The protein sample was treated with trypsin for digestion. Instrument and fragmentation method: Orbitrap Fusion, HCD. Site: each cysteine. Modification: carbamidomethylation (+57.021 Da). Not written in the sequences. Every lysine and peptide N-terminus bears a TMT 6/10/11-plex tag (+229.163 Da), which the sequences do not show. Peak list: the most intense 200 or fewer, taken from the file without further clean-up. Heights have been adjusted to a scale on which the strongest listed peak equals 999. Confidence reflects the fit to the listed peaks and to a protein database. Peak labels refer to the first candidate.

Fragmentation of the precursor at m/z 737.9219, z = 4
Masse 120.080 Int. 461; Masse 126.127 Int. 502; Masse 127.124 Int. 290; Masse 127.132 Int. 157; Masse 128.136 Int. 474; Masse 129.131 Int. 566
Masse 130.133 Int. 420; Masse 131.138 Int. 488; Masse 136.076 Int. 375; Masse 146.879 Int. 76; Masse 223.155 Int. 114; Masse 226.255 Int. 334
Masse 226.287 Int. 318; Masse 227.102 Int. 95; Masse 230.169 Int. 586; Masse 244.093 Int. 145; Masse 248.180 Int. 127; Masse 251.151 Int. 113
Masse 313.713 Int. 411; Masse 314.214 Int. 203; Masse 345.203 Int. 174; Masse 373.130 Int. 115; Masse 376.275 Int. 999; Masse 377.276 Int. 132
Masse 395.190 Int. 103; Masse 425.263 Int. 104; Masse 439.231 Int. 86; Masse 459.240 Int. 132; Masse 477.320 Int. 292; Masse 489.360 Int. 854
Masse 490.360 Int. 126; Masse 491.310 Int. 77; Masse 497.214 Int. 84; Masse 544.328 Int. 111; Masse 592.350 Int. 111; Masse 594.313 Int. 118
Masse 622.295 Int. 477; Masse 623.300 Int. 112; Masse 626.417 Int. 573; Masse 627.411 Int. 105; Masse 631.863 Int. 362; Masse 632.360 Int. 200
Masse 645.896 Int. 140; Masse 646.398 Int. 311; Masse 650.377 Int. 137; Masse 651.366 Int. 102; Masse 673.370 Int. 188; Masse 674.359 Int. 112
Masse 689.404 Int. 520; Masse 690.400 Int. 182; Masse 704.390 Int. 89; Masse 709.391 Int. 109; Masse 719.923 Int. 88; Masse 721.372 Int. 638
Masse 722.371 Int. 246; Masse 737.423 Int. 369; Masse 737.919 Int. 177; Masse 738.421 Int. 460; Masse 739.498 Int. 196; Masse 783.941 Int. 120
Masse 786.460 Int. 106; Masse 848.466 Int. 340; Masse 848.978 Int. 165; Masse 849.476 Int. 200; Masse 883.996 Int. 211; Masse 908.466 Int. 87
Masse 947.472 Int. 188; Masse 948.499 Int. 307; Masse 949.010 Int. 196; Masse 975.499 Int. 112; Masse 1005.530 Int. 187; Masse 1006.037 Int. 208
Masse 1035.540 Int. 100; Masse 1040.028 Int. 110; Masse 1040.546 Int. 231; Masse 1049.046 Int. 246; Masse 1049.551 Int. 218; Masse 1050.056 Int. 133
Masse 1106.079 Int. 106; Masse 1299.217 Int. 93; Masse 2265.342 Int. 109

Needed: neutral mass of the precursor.
(m/z − 1.00728) × 4 = 2947.658 Da.

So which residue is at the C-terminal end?
Lysine [K].

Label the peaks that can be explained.
y1 +K at 376.275; y2 +L at 489.360; y3 +H at 626.417; y3²⁺ at 313.713; b3 +NTV at 544.328; b4 +E at 673.370; b5 +I at 786.460; b7²⁺ +FK at 645.896; b9²⁺ +FE at 783.941; b10²⁺ +E at 848.466; b11²⁺ +A at 883.996; b12²⁺ +E at 948.499; b13²⁺ +N at 1005.530; b14²⁺ +S at 1049.046; b14-H2O²⁺ at 1040.028; b14-NH3²⁺ at 1040.546; parent⁴⁺ at 737.919; internal LH-CO at 223.155; internal EN at 244.093; internal LH at 251.151; internal LLHL at 477.320; immonium F at 120.080; whole tag at 230.169; reporter ion at 126.127; reporter ion at 127.124; reporter ion at 127.132; reporter ion at 128.136; reporter ion at 129.131; reporter ion at 130.133; reporter ion at 131.138; y3²⁺ M+1 at 314.214; y1 M+1 at 377.276; y2 M+1 at 490.360; b13²⁺ M+1 at 1006.037; b14²⁺ M+1 at 1049.551; b14²⁺ M+2 at 1050.056

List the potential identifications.
* NTVEIFKFEEAENSLLHLK (99%)

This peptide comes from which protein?
Serum paraoxonase/arylesterase 2 (PON2, Q15165), residues 138 to 156.

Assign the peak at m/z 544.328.
Ion: b3. m/z: 544.328. Corresponds to the first 3 residues (NTV), charge 1+.